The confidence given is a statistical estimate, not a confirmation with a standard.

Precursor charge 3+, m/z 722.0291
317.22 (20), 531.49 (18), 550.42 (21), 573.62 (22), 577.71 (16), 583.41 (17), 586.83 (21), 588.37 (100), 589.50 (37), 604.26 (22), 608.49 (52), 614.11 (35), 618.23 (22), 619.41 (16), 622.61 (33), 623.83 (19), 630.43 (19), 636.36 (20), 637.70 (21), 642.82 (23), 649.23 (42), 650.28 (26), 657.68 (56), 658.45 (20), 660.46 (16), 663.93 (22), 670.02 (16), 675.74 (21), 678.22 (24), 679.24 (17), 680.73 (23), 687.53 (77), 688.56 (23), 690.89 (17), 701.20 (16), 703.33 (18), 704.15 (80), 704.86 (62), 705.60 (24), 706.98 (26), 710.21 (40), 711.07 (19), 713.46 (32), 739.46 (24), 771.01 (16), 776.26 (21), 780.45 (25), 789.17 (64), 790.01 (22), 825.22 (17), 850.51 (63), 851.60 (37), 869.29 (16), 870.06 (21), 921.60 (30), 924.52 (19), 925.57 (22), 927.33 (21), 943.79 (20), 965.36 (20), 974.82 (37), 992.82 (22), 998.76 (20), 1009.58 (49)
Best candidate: AELKNTDDVDAAAYVGDVVAK
Certainty: 99%
Modifications: none
Molecular formula: C93H150N24O35
Explained intensity: 33%
Bonds covered: 8 of 20
From protein: Large ribosomal subunit protein uL18 (rplR, A0A1M5ZS10)
Residues: 65-85
Neutral mass: 2163.065 Da
Assignments: y3 317.22, y5 531.49, y6 588.37, y7 687.53, y8 850.51, y9 921.60, b11^2 586.83, b12^2 622.61, b14^2 739.46, b15^2 789.17, b18^2 924.52, b20^2 1009.58, y6 isotope 589.50, y7 isotope 688.56, y8 isotope 851.60

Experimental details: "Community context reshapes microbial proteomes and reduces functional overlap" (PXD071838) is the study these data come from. Cleavage enzyme: trypsin. Which fragmentation method? CID. Fragment m/z values are accurate only to about 0.5.